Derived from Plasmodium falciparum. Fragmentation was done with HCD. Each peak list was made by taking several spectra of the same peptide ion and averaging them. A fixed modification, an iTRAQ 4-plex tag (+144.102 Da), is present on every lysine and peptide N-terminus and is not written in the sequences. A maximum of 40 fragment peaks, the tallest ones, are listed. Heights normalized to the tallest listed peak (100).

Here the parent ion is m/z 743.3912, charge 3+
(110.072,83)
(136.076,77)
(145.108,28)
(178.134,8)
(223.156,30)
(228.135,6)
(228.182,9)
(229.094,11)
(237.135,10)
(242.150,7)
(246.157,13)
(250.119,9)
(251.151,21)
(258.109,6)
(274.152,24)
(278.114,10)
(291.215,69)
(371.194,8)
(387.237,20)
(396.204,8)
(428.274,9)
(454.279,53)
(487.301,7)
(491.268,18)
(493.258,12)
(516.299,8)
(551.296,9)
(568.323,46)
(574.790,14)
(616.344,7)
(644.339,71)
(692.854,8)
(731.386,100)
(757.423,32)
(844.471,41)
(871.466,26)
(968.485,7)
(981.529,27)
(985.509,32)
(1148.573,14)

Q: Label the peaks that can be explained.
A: immonium H at 110.072, immonium Y at 136.076, cleaved tag at 145.108, int. HI-CO at 223.156, int. LN at 228.135, int. NN at 229.094, int. VH at 237.135, int. LQ at 242.150, a1+ at 246.157, int. NY-CO at 250.119, int. HI at 251.151, int. QE at 258.109, b1+ at 274.152, int. NY at 278.114, y1+ at 291.215, int. LQE at 371.194, b2+ at 387.237, y2+ at 454.279, a3+ at 487.301, y6++ at 491.268, y3-NH3+ at 551.296, y3+ at 568.323, a4+ at 616.344, b4+ at 644.339, b10++ at 692.854, y4+ at 731.386, b5+ at 757.423, y5+ at 844.471, b6+ at 871.466, b7-NH3+ at 968.485, y6+ at 981.529, b7+ at 985.509, b8+ at 1148.573

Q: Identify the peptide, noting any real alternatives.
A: ELQELNNYVHIYNYK
Conf.: confident, 99%